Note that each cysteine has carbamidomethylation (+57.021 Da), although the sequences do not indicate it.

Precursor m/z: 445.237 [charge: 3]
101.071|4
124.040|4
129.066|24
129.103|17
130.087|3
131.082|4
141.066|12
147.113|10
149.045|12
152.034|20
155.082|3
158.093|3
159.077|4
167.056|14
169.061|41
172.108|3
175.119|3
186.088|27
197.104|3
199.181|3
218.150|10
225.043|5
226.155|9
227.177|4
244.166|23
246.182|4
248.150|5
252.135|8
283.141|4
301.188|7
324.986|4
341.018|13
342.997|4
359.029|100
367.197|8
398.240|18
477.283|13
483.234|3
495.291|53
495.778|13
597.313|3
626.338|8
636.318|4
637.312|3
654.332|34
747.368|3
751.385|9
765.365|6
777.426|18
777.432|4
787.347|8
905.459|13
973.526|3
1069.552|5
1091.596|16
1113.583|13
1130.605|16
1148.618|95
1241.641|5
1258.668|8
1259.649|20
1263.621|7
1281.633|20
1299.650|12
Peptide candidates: {"GQGTGRPGQPPGPK": "very strong"}
Calculated mass: 1332.6898 Da | Intensity explained: 58% | Cleavages seen: 10 of 13 | Protein: Helicase SRCAP (SRCAP, Q6ZRS2) | Residues: 2732-2745 | Measured neutral mass: 1332.689 Da | Order not shown by the fragments: G1-Q2, G5-R6, G8-Q9
Peak annotations:
101.071 imm(Q)
129.103 y1-H2O
130.087 y1-NH3
131.082 int. GT-CO
141.066 int. GT-H2O
147.113 y1
155.082 int. PG
158.093 a2
159.077 int. GT
169.061 b2-NH3
186.088 b2
226.155 y2-H2O
244.166 y2
248.150 y5^2
252.135 int. PPG
283.141 int. PGQ
301.188 y3
398.240 y4
495.291 y5
495.778 y10^2
626.338 a7
636.318 b7-H2O
637.312 b7-NH3
654.332 b7
777.426 y8
973.526 y10-NH3
1091.596 y11
1130.605 y12-H2O
1148.618 y12
1258.668 y13-H2O
1259.649 y13-NH3

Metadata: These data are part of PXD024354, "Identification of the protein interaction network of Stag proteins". Sample from Homo sapiens. The sample: strain: HCT116 RAD21-mAID-mClover OsTIR1; material: chromatin-bound protein immunoprecipitate. Proteins were proteolysed with trypsin. The measurements were made on Q Exactive. Charge deconvolution was applied to those fragments whose charge was readable.